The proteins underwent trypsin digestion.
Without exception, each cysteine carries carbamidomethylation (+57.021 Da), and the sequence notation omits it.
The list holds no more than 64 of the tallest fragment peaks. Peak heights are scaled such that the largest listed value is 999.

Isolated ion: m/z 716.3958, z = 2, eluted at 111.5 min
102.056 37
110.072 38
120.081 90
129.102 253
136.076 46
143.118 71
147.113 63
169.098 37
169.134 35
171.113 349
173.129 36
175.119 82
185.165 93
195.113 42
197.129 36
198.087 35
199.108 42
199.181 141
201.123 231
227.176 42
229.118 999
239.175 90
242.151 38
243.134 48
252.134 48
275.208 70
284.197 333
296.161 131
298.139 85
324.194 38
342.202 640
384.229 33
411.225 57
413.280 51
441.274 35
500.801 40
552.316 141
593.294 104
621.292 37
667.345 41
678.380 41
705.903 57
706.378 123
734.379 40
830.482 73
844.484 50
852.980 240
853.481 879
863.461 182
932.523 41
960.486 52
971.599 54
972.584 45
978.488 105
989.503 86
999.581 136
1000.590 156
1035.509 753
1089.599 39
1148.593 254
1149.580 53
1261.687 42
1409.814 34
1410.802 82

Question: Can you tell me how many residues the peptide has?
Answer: 13 amino acid residues.

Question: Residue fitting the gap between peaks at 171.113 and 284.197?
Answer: Between the peaks lies a gap of 113.084, matching leucine or isoleucine (L/I), for which the residue mass is 113.084.

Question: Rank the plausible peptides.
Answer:
1. VALIGS[Formyl]PVDLTYR: 0.90

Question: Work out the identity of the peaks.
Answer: imm. Y 136.076; a2 143.118; b2 171.113; y1 175.119; b3 284.197; y4 552.316; y5 667.345; y7 863.461; y8-H2O 960.486; y8 978.488; y9 1035.509; y10 1148.593; y11 1261.687

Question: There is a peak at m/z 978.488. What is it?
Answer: For m/z 978.488, the assignment is y8: the last 8 residues (SPVDLTYR), charge 1+.

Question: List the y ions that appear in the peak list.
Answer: y1, y4, y5, y7, y8, y9, y10 and y11.

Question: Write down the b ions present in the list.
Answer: b2 and b3.

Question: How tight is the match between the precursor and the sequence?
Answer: The mass error is +0.1 ppm, as the calculated m/z is 716.3957.